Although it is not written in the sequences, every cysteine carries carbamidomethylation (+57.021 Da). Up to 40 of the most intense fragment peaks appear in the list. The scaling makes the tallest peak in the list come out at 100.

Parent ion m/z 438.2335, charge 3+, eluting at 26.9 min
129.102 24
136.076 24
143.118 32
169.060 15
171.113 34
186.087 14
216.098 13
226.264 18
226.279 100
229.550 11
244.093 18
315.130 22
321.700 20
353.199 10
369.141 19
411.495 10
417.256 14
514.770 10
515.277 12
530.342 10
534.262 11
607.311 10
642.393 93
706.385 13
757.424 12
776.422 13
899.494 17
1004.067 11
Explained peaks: 642.393 [y5+]; 171.113 [b2+]; 143.118 [a2+]; 129.102 [y1-H2O+]; 315.130 [internal ANE]; 321.700 [y5++]; 899.494 [y8+]; 757.424 [y6+]; 514.770 [y9++]; 607.311 [y11++]
Proposed sequence: VANEAADPELRK (firm)
Mods: none | Chemical formula: C55H93N17O20 | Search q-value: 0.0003 | Protein's organism: Chlamydomonas reinhardtii

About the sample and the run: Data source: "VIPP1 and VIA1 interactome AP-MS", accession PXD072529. The study covers Synechocystis sp. PCC 6803 and Chlamydomonas reinhardtii. Conditions of this sample: extract: co-immunoprecipitation eluate, in-gel trypsin digest. Proteolytic enzyme: trypsin. Spectra were acquired by HCD fragmentation.